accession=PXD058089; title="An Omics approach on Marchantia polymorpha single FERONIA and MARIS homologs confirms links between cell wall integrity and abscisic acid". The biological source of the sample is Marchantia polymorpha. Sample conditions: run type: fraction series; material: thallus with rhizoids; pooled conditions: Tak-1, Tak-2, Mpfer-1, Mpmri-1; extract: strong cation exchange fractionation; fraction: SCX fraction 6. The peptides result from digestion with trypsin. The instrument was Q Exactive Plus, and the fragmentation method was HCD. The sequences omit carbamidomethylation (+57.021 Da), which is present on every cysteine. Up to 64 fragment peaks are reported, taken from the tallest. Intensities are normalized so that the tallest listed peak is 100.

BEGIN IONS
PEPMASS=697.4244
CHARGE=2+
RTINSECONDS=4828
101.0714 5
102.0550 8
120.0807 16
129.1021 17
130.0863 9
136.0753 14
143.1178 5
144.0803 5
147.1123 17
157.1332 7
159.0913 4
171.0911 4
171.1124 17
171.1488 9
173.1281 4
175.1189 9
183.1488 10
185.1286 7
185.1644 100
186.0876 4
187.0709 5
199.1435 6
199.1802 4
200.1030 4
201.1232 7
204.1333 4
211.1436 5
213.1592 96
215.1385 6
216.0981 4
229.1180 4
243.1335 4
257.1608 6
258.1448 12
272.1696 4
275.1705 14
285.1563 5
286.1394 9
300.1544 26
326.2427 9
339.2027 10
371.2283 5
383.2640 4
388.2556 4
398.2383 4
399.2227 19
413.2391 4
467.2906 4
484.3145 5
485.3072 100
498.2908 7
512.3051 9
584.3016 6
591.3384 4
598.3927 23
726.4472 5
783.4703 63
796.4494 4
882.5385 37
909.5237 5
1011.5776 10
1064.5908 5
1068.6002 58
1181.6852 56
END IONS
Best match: IVLGEVGQLPIQK
Confidence: 99%
Modifications: none; Calculated mass: 1392.8341 Da; Error: +0.1 ppm; Explained intensity: 85%; Cleavages seen: 11 of 12; Protein: Single-stranded DNA-binding protein (AXG93_1390s1230, A0A176W7U1); Position in protein: 113-125; Taxon: Marchantia polymorpha; Neutral mass: 1392.834 Da; Order taken from the database: I1-V2
Annotation: y(1) +K at 147.1123, y(2) +Q at 275.1705, y(3) +I at 388.2556, y(4) +P at 485.3072, y(5) +L at 598.3927, y(6) +Q at 726.4472, y(7) +G at 783.4703, y(8) +V at 882.5385, y(9) +E at 1011.5776, y(10) +G at 1068.6002, y(11) +L at 1181.6852, b(2) +IV at 213.1592, b(3) +L at 326.2427, b(4) +G at 383.2640, b(5) +E at 512.3051, b(8) +VGQ at 796.4494, y(1)-H2O at 129.1021, y(1)-NH3 at 130.0863, y(2)-H2O at 257.1608, y(2)-NH3 at 258.1448, y(3)-NH3 at 371.2283, a(2) at 185.1644, a(5) at 484.3145, internal LG-CO at 143.1178, internal LG at 171.1124, internal LP-CO at 183.1488, internal GQ at 186.0876, internal GE at 187.0709, internal EV-CO at 201.1232, internal LP at 211.1436, internal EV at 229.1180, internal VGQ at 285.1563, internal GEV at 286.1394, internal LGE at 300.1544, internal QLP at 339.2027, internal VGQL at 398.2383, internal VLGE at 399.2227, Imm-Q at 101.0714, Imm-E at 102.0550